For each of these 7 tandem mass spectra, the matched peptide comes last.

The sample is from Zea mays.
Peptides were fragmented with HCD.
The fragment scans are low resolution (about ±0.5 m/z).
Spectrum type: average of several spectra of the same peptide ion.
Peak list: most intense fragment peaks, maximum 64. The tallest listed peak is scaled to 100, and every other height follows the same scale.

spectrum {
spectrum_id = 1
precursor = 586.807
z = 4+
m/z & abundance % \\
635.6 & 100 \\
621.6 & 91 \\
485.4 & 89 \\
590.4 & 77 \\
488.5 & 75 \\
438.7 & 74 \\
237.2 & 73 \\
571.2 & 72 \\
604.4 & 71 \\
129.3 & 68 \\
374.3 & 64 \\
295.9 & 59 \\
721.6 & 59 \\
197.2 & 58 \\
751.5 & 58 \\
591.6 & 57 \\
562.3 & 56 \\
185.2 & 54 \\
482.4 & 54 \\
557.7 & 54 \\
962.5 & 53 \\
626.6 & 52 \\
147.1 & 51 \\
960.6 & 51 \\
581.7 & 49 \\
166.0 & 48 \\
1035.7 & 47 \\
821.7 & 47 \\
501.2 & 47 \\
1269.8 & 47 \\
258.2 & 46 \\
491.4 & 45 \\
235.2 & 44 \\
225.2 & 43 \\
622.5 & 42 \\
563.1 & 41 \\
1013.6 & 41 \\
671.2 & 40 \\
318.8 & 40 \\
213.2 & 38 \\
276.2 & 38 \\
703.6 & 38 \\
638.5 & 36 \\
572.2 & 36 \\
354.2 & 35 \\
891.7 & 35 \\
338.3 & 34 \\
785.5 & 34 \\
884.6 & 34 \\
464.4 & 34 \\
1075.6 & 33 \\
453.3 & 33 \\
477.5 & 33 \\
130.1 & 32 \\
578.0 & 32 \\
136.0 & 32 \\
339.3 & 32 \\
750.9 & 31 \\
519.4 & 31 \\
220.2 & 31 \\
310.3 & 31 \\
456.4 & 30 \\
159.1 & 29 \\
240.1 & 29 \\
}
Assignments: 147.1 y1 +K, 276.2 y2 +E, 604.4 y6, 751.5 y7 +F, 1035.7 y10 +GNI, 1269.8 y12 +PH, 635.6 y12^2, 821.7 y16^2, 237.2 b2 +VH, 338.3 b3 +T, 453.3 b4 +D, 590.4 b5 +H, 295.9 b5^2, 962.5 b9, 1075.6 b10 +I, 456.4 b13^3 +PHG, 310.3 a3, 703.6 b6 or y20^3
Leading candidate: VHTDHLTTGIPHGNIFSAAVEK (very strong, 99%)
Backbone bonds with an ion: 13 of 21

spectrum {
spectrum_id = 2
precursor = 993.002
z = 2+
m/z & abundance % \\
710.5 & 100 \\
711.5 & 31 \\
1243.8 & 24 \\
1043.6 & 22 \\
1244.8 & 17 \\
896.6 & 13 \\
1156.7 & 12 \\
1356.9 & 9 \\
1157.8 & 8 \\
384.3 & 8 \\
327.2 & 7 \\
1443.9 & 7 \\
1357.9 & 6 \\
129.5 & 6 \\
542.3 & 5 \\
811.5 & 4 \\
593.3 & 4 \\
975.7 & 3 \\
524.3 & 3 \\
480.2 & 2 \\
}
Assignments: 710.5 y6, 896.6 y8 +AD, 1043.6 y9 +F, 1156.7 y10 +L, 1243.8 y11 +S, 1356.9 y12 +L, 1443.9 y13 +S, 542.3 b5, 384.3 y3-NH3, 524.3 b5-H2O, 811.5 b8-H2O, 711.5 y6+i, 1157.8 y10+i, 1244.8 y11+i, 1357.9 y12+i
Leading candidate: TPNDNSLSLFADPLVPER (strong, 90%)
Backbone bonds with an ion: 7 of 17

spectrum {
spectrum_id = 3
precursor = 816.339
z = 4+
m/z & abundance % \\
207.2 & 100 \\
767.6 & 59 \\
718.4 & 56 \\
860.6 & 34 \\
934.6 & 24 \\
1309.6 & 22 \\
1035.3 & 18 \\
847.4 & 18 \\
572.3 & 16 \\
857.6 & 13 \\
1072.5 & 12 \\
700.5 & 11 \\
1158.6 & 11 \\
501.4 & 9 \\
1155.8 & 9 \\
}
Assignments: 718.4 y7, 847.4 y8 +E, 934.6 y9 +S, 1158.6 y11 +SH, 767.6 y14^2 +TNC[+57.0215], 860.6 y16^2 +SV, 1035.3 y19^2 +DFS, 1309.6 b10, 700.5 y7-H2O, 207.2 a2, 1155.8 y21^2 or b19-H2O^2
Leading candidate: SFC[+57.0215]QEYHEIDFSSVTNC[+57.0215]SHSEPASDSNK (strong, 90%)
Backbone bonds with an ion: 8 of 27

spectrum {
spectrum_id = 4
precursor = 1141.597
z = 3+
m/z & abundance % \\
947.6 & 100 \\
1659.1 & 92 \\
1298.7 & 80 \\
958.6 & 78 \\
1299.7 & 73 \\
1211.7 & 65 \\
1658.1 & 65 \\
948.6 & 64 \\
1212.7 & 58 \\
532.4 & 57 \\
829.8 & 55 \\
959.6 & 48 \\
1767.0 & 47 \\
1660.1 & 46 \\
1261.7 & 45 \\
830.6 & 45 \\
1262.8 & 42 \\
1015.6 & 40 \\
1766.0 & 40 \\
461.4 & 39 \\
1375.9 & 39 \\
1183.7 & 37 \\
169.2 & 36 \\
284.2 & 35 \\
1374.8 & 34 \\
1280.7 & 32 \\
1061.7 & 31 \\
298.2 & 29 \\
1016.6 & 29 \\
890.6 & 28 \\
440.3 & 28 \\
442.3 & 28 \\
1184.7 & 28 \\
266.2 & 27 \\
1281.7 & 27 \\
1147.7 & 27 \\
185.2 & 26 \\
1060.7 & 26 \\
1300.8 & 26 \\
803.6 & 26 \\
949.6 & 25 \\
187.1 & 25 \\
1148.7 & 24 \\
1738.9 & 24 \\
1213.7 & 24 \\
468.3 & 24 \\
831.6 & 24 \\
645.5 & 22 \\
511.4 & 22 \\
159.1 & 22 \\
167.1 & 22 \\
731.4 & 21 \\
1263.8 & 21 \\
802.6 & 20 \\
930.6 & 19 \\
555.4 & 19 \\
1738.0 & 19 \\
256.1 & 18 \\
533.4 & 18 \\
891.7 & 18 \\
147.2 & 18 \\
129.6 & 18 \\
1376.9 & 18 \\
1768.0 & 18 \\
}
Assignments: 147.2 y1 +K, 461.4 y4 +SNI, 532.4 y5 +A, 645.5 y6 +I, 803.6 y8 +SA, 890.6 y9 +S, 947.6 y10 +G, 1060.7 y11 +I, 1147.7 y12 +S, 1261.7 y13 +N, 1374.8 y14 +L, 1658.1 y17 +PSV, 829.8 y17^2, 187.1 b2 +SV, 731.4 b7, 958.6 b9 +VQ, 1015.6 b10 +G, 1211.7 b12 +PV, 1298.7 b13 +S, 1766.0 b18, 169.2 b2-H2O, 442.3 b5-H2O, 1280.7 b13-H2O, 159.1 a2, 802.6 a8, 1183.7 a12, 930.6 y10-NH3 or a9, 533.4 y5+i, 891.7 y9+i, 948.6 y10+i, 959.6 b9+i, 1016.6 b10+i, 1148.7 y12+i, 1212.7 b12+i, 1262.8 y13+i, 1299.7 b13+i, 1767.0 b18+i
Leading candidate: SVASDRDVQGPVSPAEGLPSVLNSIGSSAIASNIK (very strong, 99%)
Backbone bonds with an ion: 18 of 34

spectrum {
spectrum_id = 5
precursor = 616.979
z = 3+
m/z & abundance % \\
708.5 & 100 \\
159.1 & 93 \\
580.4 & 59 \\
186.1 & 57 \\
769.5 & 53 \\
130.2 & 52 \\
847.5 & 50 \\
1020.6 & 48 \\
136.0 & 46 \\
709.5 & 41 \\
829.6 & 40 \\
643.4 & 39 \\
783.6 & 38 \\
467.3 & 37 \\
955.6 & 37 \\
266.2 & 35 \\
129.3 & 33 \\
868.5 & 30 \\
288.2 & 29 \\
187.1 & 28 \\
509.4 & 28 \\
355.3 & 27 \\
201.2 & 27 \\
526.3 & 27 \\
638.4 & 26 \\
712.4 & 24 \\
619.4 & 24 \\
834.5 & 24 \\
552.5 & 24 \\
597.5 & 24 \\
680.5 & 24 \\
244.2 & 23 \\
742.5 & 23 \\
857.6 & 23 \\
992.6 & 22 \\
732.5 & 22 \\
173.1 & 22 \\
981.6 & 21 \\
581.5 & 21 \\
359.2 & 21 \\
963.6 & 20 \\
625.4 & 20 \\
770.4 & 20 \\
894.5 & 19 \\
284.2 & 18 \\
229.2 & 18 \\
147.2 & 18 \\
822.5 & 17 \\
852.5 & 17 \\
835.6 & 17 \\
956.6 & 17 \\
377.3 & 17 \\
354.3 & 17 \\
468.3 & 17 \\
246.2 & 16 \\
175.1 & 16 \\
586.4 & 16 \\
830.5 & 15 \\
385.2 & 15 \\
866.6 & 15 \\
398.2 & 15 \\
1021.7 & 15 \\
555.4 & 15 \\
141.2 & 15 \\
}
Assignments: 147.2 y1 +K, 244.2 y2 +P, 509.4 y4 +HQ, 638.4 y5 +E, 769.5 y6 +M, 868.5 y7 +V, 955.6 y8 +S, 467.3 b3 +RFY, 580.4 b4 +L, 708.5 b5 +Q, 894.5 b6 +W, 981.6 b7 +S, 130.2 y1-NH3, 354.3 y3-H2O, 963.6 b7-H2O, 597.5 b9-H2O^2, 552.5 a4, 680.5 a5, 866.6 a6, 129.3 a1 or y1-H2O, 136.0 Imm-Y, 159.1 Imm-W, 581.5 b4+i, 709.5 b5+i, 770.4 y6+i, 956.6 y8+i
Leading candidate: RFYLQWSVMEHQPK (very strong, 99%)
Backbone bonds with an ion: 10 of 13

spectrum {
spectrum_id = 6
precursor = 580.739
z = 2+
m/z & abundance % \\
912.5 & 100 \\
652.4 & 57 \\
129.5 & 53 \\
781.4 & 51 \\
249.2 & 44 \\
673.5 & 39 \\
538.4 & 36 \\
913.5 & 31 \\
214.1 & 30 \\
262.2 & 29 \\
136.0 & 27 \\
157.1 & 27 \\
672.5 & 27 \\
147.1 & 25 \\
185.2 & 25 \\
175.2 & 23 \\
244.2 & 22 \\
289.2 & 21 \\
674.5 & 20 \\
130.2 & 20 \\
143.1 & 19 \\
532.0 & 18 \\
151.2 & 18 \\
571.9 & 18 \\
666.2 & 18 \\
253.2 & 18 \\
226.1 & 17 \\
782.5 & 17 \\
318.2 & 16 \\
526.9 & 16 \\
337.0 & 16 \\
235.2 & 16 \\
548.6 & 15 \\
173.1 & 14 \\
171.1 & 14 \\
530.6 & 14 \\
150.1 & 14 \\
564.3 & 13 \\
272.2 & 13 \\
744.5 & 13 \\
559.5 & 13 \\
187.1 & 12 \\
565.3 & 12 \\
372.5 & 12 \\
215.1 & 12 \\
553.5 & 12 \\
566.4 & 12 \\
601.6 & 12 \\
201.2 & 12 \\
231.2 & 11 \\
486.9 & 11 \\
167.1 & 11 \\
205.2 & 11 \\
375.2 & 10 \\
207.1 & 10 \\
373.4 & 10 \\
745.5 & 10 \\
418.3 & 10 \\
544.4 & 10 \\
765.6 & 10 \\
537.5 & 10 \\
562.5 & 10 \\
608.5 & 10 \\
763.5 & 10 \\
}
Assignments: 175.2 y1 +R, 289.2 y2 +N, 418.3 y3 +E, 565.3 y4 +F, 652.4 y5 +S, 781.4 y6 +E, 912.5 y7 +M, 249.2 b2 +TM[+15.9949], 272.2 y2-NH3, 763.5 y6-H2O, 231.2 b2-H2O, 571.9 parent-H2O^2, 782.5 y6+i, 913.5 y7+i
Leading candidate: TM[+15.9949]MESFENR (very strong, 99%)
Backbone bonds with an ion: 7 of 8

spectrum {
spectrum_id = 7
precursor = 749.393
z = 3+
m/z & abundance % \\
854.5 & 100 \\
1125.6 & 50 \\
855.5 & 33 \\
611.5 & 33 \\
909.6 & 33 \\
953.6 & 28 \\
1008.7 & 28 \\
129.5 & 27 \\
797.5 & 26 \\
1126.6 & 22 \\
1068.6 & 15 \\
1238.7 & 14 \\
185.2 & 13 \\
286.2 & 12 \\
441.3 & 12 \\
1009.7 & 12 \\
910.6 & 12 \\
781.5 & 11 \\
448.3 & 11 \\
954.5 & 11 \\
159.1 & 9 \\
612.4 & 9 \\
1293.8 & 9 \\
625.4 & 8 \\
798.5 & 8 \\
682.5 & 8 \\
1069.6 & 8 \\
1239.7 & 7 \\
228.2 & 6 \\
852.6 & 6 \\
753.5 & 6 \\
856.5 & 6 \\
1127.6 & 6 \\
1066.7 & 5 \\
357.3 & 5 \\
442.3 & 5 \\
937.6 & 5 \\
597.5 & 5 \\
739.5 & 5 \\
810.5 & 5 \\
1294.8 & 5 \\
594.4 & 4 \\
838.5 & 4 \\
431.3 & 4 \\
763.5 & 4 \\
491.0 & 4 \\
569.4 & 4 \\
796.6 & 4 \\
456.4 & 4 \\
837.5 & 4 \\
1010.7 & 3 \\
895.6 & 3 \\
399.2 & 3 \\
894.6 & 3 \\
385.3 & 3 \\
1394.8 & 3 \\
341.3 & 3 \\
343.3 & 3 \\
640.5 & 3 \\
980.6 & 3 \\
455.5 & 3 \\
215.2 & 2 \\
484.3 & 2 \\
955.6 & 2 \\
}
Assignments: 448.3 y3 +C[+57.0215]IR, 611.5 y4 +Y, 797.5 y5 +W, 399.2 y5^2, 854.5 y6 +G, 953.6 y7 +V, 1068.6 y8 +D, 1125.6 y9 +G, 1238.7 y10 +L, 1394.8 y12 +GV, 228.2 b2 +VK, 739.5 b7, 852.6 b8 +L, 909.6 b9 +G, 455.5 b9^2, 1008.7 b10 +V, 1293.8 b13 +LGD, 431.3 y3-NH3, 594.4 y4-NH3, 837.5 y6-NH3, 838.5 y15-H2O^2, 640.5 a6, 159.1 Imm-W, 612.4 y4+i, 798.5 y5+i, 855.5 y6+i, 910.6 b9+i, 954.5 y7+i, 1009.7 b10+i, 1069.6 y8+i, 1126.6 y9+i, 1239.7 y10+i, 1294.8 b13+i
Leading candidate: VKPDLDALGVLGDVGWYC[+57.0215]IR (very strong, 99%)
Backbone bonds with an ion: 12 of 19